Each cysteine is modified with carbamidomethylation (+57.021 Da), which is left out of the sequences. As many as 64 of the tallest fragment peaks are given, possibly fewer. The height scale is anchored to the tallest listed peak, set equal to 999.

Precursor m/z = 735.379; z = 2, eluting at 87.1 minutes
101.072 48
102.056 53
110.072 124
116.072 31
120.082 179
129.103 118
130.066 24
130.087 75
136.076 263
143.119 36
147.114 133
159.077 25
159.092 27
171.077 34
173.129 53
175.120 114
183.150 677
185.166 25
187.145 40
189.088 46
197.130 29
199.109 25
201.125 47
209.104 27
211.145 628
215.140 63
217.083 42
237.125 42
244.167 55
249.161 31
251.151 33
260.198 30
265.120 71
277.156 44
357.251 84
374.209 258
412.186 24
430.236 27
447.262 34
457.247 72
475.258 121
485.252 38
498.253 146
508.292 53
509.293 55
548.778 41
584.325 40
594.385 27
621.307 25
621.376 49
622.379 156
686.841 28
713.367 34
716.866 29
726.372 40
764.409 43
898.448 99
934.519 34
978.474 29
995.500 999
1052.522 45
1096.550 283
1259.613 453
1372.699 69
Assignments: y1 +R at 175.120 | y3 +YF at 485.252 | y4 +V at 584.325 | y5 +Q(deam) at 713.367 | y7 +GQ at 898.448 | y8 +P at 995.500 | y8++ at 498.253 | y9 +T at 1096.550 | y9++ at 548.778 | y10 +Y at 1259.613 | y11 +L at 1372.699 | b2 +PL at 211.145 | b3 +Y at 374.209 | b4 +T at 475.258 | y8-NH3 at 978.474 | y10-H2O++ at 621.307 | b4-H2O at 457.247 | a2 at 183.150 | a4 at 447.262 | parent-H2O++ at 726.372 | int TP at 199.109 | int YT-CO at 237.125 | int LY-CO at 249.161 | int YT at 265.120 | int LY at 277.156 | int PGQQ(deam) at 412.186 | imm. Q at 101.072 | imm. F at 120.082 | imm. Y at 136.076
Hits:
* PLYTPGQQ(deam)VYFR (95%)
Elemental formula: C70H100N16O19
Monoisotopic mass: 1468.7351 Da
Explained intensity: 73%
Order not shown by the fragments: G6-Q7, Y10-F11

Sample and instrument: Taxon: Homo sapiens. Recorded for this sample: material: saliva; clinical group: healthy. Protein digestion was performed with trypsin. Frag. method: HCD.